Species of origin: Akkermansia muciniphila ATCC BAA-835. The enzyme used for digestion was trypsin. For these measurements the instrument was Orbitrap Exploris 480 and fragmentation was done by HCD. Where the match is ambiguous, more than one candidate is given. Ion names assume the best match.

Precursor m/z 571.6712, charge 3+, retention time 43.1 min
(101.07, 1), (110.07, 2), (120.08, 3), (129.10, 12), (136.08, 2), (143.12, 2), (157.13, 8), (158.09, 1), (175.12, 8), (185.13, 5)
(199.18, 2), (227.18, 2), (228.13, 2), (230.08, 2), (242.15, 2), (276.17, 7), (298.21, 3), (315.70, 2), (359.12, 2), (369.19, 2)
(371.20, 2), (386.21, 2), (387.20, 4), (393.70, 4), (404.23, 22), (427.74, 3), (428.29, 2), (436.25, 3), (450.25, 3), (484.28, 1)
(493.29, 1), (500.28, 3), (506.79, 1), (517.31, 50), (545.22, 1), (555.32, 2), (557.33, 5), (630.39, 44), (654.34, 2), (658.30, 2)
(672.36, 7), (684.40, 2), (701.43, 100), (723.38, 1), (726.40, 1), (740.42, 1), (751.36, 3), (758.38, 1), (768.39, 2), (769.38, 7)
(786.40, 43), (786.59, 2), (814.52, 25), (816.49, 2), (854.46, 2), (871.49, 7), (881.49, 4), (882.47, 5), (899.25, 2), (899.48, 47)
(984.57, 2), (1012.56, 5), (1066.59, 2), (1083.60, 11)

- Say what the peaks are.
  175.12 y1+ | 276.17 y2+ | 404.23 y3+ | 517.31 y4+ | 630.39 y5+ | 315.70 y5++ | 701.43 y6+ | 814.52 y7+ | 428.29 b4+ | 557.33 b5+ | 672.36 b6+ | 786.40 b7+ | 393.70 b7++ | 899.48 b8+ | 450.25 b8++ | 1012.56 b9+ | 506.79 b9++ | 1083.60 b10+ | 158.09 y1-NH3+ | 386.21 y3-H2O+ | 387.20 y3-NH3+ | 500.28 y4-NH3+ | 684.40 y6-NH3+ | 654.34 b6-H2O+ | 768.39 b7-H2O+ | 769.38 b7-NH3+ | 871.49 a8+ | 157.13 int LA-CO | 185.13 int LA | 199.18 int LL-CO | 227.18 int LL | 228.13 int NL | 230.08 int DN | 242.15 int LQ | 298.21 int LLA | 359.12 int EDN | 101.07 Imm-Q

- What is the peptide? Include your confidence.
  KLSVEDNLLAILQTR 99%

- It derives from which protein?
  ABC transporter related (Amuc_0679, B2UPY1), residues 98 to 112.

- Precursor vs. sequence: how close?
  m/z calculated: 571.6684. Resulting error: +5.0 ppm.

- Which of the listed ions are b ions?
  b4, b5, b6, b7, b8, b9 and b10.

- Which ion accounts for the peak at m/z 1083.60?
  Ion: b10+. m/z: 1083.60. Corresponds to the first 10 residues (KLSVEDNLLA), charge 1+.